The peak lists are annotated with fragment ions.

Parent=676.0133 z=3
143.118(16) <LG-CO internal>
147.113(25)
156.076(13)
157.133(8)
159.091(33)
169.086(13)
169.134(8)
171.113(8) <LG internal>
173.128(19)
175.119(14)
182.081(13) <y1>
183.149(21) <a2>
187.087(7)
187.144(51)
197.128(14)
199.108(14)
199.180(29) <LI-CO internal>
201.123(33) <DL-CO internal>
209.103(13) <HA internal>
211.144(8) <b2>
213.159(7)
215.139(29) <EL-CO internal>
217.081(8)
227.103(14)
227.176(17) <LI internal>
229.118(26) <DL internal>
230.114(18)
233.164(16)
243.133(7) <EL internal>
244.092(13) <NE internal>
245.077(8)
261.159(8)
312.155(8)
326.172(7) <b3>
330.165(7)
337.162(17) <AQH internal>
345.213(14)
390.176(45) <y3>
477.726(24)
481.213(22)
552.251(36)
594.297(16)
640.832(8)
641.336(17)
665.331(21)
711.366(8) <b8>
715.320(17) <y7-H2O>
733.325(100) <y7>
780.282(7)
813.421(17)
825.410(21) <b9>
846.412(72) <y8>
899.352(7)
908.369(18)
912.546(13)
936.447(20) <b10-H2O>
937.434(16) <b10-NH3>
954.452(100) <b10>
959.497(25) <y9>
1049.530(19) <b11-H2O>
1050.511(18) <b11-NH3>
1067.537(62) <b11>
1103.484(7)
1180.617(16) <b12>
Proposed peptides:
1. LPDLGSGANELIIGSAQHAY, probability 0.99
PTMs: none
Calculated mass: 2025.0167 Da
Error: +0.7 ppm
Explained intensity: 60%
From protein: Ankyrin repeat protein 1 (GL50803_0014434, A8B918)
Position in protein: 397-416
Organism: Giardia intestinalis
Precursor neutral mass: 2025.018 Da
Specificity: one end was not made by the enzyme

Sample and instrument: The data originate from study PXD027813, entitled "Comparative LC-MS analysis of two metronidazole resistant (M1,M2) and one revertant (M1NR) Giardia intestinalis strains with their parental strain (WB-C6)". The sample under study is from Giardia lamblia ATCC 50803. The sample: material: trophozoite cells; medium: TYI-S-33; strain: WB-C6; genotype: parental, metronidazole sensitive. The proteins had been digested by trypsin. Mass spectrometer: Q Exactive Plus. Fragmentation method: HCD.